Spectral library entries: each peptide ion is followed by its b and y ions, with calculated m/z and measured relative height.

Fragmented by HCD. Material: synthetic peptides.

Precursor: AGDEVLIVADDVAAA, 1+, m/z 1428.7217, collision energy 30
244.093|6% <b3+>
373.135|14% <b4+>
472.204|46% <b5+>
585.288|100% <b6+>
698.372|66% <b7+>
731.357|1% <y8+>
797.440|30% <b8+>
868.477|11% <b9+>
983.504|4% <b10+>
1098.531|11% <b11+>
1197.600|3% <b12+>
1268.637|1% <b13+>

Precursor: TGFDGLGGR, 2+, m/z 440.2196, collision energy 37
159.076|23% <b2+>
175.119|12% <y1+>
232.140|3% <y2+>
289.162|25% <y3+>
306.145|2% <b3+>
402.246|9% <y4+>
421.172|1% <b4+>
459.267|100% <y5+>
574.294|60% <y6+>
721.363|17% <y7+>
778.384|19% <y8+>

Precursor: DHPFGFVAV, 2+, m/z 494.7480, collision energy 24
118.086|36% <y1+>
189.123|52% <y2+>
253.093|3% <b2+>
288.192|3% <y3+>
351.156|2% <b6++>
400.690|11% <b7++>
436.208|8% <b8++>
497.214|1% <b4+>
554.236|3% <b5+>
701.304|46% <b6+>
800.373|100% <b7+>
871.410|55% <b8+>